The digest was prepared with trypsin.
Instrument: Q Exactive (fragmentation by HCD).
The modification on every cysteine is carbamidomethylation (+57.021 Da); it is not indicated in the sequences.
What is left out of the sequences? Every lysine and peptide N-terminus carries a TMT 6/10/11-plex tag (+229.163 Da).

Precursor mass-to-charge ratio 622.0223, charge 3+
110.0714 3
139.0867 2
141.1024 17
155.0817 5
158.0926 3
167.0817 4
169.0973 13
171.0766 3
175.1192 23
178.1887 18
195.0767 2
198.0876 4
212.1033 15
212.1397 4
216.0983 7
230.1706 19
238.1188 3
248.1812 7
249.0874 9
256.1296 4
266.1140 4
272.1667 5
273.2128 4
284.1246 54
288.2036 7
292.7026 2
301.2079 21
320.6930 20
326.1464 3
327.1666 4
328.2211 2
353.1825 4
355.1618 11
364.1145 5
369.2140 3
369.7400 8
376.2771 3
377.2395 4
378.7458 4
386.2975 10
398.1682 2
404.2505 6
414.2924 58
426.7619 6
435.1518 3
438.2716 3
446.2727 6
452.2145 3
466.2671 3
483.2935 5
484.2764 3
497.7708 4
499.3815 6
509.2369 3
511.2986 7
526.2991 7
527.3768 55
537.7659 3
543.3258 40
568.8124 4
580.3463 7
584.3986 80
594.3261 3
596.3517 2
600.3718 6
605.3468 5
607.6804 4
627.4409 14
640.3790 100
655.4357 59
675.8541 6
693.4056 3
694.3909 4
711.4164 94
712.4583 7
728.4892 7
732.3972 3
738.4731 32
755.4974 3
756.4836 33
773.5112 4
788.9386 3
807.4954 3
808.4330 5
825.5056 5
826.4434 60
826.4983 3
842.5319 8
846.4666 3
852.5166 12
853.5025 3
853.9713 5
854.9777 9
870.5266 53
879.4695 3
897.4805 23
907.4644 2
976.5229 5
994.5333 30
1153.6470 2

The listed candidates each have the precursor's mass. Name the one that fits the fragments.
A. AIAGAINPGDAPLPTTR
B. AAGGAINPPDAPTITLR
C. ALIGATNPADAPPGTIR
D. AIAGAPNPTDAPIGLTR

Select C (ALIGATNPADAPPGTIR). The number of matched b and y ions is 3 for A, 3 for B, 20 for C and 4 for D.

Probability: 0.99
Assignments:
175.1192,y(1) +R
288.2036,y(2) +I
446.2727,y(4) +GT
543.3258,y(5) +P
272.1667,y(5)^2+
640.3790,y(6) +P
320.6930,y(6)^2+
711.4164,y(7) +A
826.4434,y(8) +D
897.4805,y(9) +A
994.5333,y(10) +P
497.7708,y(10)^2+
301.2079,b(1) +A
414.2924,b(2) +L
527.3768,b(3) +I
584.3986,b(4) +G
655.4357,b(5) +A
756.4836,b(6) +T
870.5266,b(7) +N
1153.6470,b(10) +PAD
158.0926,y(1)-NH3
526.2991,y(5)-NH3
693.4056,y(7)-H2O
694.3909,y(7)-NH3
808.4330,y(8)-H2O
879.4695,y(9)-H2O
976.5229,y(10)-H2O
738.4731,b(6)-H2O
852.5166,b(7)-H2O
853.5025,b(7)-NH3
273.2128,a(1)
386.2975,a(2)
499.3815,a(3)
627.4409,a(5)
728.4892,a(6)
842.5319,a(7)
141.1024,int PA-CO
155.0817,int PG
169.0973,int PA
198.0876,int TN-H2O
212.1033,int NP
216.0983,int TN
238.1188,int PGT-H2O
256.1296,int PGT
284.1246,int PAD
353.1825,int PPGT
355.1618,int PADA
369.2140,int PGTI
398.1682,int NPAD
452.2145,int PADAP
466.2671,int PPGTI
230.1706,cleaved tag